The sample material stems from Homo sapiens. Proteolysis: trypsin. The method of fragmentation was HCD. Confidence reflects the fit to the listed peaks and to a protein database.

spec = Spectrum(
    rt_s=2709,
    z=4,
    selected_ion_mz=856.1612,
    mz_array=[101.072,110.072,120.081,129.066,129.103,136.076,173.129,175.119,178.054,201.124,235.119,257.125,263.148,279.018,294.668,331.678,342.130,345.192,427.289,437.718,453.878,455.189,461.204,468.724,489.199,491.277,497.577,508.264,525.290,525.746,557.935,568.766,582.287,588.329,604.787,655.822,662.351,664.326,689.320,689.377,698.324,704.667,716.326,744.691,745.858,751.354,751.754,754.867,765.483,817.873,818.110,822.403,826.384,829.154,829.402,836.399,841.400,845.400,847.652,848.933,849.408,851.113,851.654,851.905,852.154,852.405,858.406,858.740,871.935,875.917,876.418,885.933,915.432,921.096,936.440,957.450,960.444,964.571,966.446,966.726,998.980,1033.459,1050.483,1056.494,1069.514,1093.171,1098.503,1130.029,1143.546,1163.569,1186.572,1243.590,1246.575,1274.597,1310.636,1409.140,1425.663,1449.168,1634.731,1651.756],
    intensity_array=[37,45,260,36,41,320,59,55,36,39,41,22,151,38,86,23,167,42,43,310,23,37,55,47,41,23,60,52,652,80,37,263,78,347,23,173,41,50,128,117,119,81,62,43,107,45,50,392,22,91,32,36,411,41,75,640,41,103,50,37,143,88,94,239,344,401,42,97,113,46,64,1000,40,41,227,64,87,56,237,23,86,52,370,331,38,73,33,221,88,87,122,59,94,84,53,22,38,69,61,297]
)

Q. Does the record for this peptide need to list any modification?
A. Yes, the peptide bears carbamidomethylation on C23.

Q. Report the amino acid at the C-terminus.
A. Lysine (K).

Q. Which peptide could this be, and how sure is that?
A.
  RRPDHPDFDASTLYVPEDFLNSC(+57.02)TPGMRK | 0.99

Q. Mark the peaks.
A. 885.933 b15++; 525.290 b4+; 836.399 b14++; 826.384 y14++; 852.405 p-NH3++++ M+2; 754.867 b13++; 1050.483 y9+; 588.329 y5+; 852.154 p-NH3++++ M+1; 1056.494 b18++; 136.076 imm Y; 437.718 b7++; 1651.756 y14+; 568.766 b9++; 120.081 imm F; 851.905 p-NH3++++; 966.446 y25+++; 936.440 y8+; 1130.029 b19++; 655.822 y11++; 342.130 internal-PED; 263.148 b4++; 849.408 y7+; 689.320 b12-H2O++; 1186.572 b20++; 698.324 b12++; 689.377 y6+; 745.858 b13-H2O++; 858.740 b22+++ M+1; 851.654 p-H2O++++; 817.873 y14-NH3++; 1143.546 y20++; 1163.569 y10+; 294.668 y5++; 998.980 b17++; 1274.597 y22++; 704.667 b18+++; 525.746 y9++; 582.287 y10++; 829.402 b21+++; 1449.168 y25++; 957.450 y16++; 876.418 y15++ M+1; 716.326 internal-PEDFLN; 1634.731 y14-NH3+; 1243.590 b21++; 1310.636 y11+; 1033.459 y9-NH3+; 508.264 b4-NH3+; 468.724 y8++; 875.917 y15++; 110.072 imm H; 345.192 y6++; 858.406 b22+++; 235.119 internal-HP; 662.351 b5+; 129.103 y1-H2O+; 489.199 internal-PEDF; 1425.663 y12+; 557.935 b14+++; 491.277 y4+; 331.678 b5++; 1409.140 b24-NH3++

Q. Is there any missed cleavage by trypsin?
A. Count: 2. Location: after R1 and R28.

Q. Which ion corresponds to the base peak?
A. The ion at m/z 885.933 is b15++, corresponding to the first 15 residues (RRPDHPDFDASTLYV), charge 2+.

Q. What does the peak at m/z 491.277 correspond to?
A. m/z 491.277: y4+, the last 4 residues (GMRK), charge 1+.